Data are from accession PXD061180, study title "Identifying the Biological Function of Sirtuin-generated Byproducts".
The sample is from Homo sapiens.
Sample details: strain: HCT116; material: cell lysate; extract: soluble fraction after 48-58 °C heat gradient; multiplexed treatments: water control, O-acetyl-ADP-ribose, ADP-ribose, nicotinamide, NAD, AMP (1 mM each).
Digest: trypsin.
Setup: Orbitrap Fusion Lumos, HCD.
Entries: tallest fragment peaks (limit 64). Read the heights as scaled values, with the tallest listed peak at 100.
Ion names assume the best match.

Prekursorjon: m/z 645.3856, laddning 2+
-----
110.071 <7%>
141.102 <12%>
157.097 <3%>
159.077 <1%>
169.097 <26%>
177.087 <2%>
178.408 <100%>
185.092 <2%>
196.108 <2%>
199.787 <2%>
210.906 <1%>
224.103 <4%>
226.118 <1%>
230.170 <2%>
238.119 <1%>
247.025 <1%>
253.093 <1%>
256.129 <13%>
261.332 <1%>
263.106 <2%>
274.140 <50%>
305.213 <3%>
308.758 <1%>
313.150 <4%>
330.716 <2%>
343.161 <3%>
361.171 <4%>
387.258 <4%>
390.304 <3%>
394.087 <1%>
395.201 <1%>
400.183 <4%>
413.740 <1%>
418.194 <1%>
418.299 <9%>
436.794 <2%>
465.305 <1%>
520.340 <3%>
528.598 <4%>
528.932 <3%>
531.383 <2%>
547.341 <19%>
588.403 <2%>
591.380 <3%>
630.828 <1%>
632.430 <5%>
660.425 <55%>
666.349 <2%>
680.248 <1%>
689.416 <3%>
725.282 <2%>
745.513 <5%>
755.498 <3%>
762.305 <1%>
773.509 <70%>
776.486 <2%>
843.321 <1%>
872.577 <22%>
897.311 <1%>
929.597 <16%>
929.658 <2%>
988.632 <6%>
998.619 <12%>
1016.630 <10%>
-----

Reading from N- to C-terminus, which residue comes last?
Serine, symbol S.

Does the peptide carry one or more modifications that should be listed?
Yes. Mods: a TMTpro tag on the N-terminus.

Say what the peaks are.
- internal PA-CO, 141.102
- internal VG, 157.097
- y2-H2O, 159.077
- internal PA, 169.097
- y2, 177.087
- internal SP, 185.092
- y3-H2O, 256.129
- y3, 274.140
- tag ion, 305.213
- internal GSPA, 313.150
- y4-H2O, 343.161
- y4, 361.171
- a1, 390.304
- y5-H2O, 400.183
- y5, 418.194
- b1, 418.299
- b2, 547.341
- a3, 632.430
- b3, 660.425
- a4, 745.513
- b4-H2O, 755.498
- b4, 773.509
- b5, 872.577
- b6, 929.597
- a7, 988.632
- b7-H2O, 998.619
- b7, 1016.630

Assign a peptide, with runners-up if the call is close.
[+304.2071]-LELLVGSPAS (prob. 99%)